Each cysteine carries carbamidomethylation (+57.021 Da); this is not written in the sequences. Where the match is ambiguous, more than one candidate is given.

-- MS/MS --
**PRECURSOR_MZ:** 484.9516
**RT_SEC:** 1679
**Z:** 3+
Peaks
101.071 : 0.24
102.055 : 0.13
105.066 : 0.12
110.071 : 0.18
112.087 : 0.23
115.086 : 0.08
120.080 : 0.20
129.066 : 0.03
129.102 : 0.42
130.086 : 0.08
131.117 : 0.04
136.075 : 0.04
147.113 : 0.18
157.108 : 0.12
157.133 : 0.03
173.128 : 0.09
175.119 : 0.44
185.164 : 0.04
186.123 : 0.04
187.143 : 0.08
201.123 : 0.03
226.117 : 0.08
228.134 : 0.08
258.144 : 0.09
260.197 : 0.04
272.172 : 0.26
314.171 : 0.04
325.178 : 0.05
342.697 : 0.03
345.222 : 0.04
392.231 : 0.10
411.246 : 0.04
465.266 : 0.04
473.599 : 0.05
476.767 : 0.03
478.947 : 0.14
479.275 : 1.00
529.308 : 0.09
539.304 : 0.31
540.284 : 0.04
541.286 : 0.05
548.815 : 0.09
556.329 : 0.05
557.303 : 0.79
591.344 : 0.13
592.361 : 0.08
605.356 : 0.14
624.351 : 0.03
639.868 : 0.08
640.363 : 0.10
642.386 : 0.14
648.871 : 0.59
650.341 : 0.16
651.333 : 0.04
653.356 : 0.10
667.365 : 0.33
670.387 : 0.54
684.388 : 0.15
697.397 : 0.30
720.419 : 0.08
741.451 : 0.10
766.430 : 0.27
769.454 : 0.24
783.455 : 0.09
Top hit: RSLEAIVQQRPR
ID confidence: 0.99
Mods: none
Calculated monoisotopic mass: 1451.8321 Da
Explained intensity: 67%
Observed mass: 1451.833 Da
Order taken from the database: E4-A5, Q9-R10
Ion assignments:
175.119	y1
272.172	y2
556.329	y4
684.388	y5
342.697	y5^2+
783.455	y6
392.231	y6^2+
548.815	y9^2+
605.356	y10^2+
648.871	y11^2+
557.303	b5
670.387	b6
769.454	b7
591.344	b10^2+
639.868	b11^2+
157.108	y1-18
411.246	y3-17
667.365	y5-17
766.430	y6-17
640.363	y11-17^2+
653.356	b6-17
529.308	a5
478.947	prec-18^3+
479.275	prec-17^3+
173.128	int SL-28
201.123	int SL
228.134	int VQ
314.171	int LEA
101.071	immonium Q
102.055	immonium E
112.087	immonium R-17

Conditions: The material is from Homo sapiens. The protease used was trypsin. Fragmentation | HCD.